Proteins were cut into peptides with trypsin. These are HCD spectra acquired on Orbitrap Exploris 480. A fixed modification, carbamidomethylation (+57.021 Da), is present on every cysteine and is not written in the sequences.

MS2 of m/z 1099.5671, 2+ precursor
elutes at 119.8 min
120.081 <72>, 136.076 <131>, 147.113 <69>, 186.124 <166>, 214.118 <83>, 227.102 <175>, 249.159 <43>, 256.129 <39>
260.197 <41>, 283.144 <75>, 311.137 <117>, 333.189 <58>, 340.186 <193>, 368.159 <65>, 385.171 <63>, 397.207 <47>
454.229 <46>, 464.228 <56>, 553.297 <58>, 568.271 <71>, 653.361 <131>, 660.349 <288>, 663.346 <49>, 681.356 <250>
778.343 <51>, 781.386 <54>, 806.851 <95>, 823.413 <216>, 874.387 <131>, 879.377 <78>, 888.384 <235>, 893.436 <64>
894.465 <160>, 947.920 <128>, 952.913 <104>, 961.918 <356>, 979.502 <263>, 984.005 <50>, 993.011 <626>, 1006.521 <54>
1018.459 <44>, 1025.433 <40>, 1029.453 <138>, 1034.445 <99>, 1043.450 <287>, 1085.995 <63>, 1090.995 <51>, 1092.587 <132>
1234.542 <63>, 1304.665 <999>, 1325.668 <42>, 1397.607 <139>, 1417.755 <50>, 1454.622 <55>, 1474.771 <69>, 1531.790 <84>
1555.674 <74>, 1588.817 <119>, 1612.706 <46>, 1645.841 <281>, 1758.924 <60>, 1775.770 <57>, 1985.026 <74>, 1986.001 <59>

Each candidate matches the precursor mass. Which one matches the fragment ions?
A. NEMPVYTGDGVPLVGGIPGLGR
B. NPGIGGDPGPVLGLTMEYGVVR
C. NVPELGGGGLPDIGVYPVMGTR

Answer: C
b and y ions matched in the spectrum: 0 for A, 0 for B and 19 for C.

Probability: 0.99
Peak assignments: imm Y at 136.076, a(2) at 186.124, b(2) at 214.118, int. PE at 227.102, y(3) at 333.189, int. PEL at 340.186, int. PELG at 397.207, int. PELGG at 454.229, y(4) at 464.228, b(5) at 553.297, y(6) at 660.349, b(9) at 781.386, y(7) at 823.413, b(10) at 894.465, y(9) at 979.502, y(20)-H2O^2 at 984.005, y(20)^2 at 993.011, y(10) at 1092.587, y(12) at 1304.665, y(13) at 1417.755, y(14) at 1474.771, y(15) at 1531.790, y(16) at 1588.817, y(17) at 1645.841, y(18) at 1758.924, y(20) at 1985.026